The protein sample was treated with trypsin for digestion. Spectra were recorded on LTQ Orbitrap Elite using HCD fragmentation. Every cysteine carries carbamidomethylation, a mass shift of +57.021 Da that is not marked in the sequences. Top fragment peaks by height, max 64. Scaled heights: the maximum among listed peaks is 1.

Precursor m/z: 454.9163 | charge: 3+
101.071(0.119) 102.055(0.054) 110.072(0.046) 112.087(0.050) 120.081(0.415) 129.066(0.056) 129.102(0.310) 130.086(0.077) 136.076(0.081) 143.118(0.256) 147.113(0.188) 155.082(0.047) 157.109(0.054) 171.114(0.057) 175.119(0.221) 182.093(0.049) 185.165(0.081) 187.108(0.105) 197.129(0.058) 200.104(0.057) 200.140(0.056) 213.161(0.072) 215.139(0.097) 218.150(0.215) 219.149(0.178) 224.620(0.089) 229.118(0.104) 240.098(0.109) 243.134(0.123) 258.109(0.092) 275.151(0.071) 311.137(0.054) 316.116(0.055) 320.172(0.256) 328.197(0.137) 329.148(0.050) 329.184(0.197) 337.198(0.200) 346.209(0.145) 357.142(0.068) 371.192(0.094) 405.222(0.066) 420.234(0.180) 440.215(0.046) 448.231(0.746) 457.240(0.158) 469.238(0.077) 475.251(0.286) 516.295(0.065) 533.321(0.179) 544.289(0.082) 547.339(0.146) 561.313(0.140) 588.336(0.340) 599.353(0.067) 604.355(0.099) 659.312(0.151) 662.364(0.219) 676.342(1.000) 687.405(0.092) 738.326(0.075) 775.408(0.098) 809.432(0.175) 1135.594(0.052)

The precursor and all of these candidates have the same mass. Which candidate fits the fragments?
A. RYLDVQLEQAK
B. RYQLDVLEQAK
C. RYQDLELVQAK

Answer: B

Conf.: confident
What each peak is:
- y(1), 147.113
- y(2), 218.150
- y(3), 346.209
- y(4), 475.251
- y(5), 588.336
- y(6), 687.405
- b(2), 320.172
- b(3), 448.231
- b(3)++, 224.620
- b(4), 561.313
- b(5), 676.342
- b(6), 775.408
- y(1)-H2O, 129.102
- y(1)-NH3, 130.086
- y(2)-H2O, 200.140
- y(3)-H2O, 328.197
- y(3)-NH3, 329.184
- y(4)-H2O, 457.240
- b(4)-NH3, 544.289
- b(5)-NH3, 659.312
- a(3), 420.234
- a(4), 533.321
- int VL-CO, 185.165
- int QA, 200.104
- int VL, 213.161
- int LE-CO, 215.139
- int LD, 229.118
- int EQ-H2O, 240.098
- int LE, 243.134
- int EQ, 258.109
- int EQA-H2O, 311.137
- int EQA, 329.148
- int LEQ, 371.192
- imm Q, 101.071
- imm E, 102.055
- imm R-NH3, 112.087
- imm Y, 136.076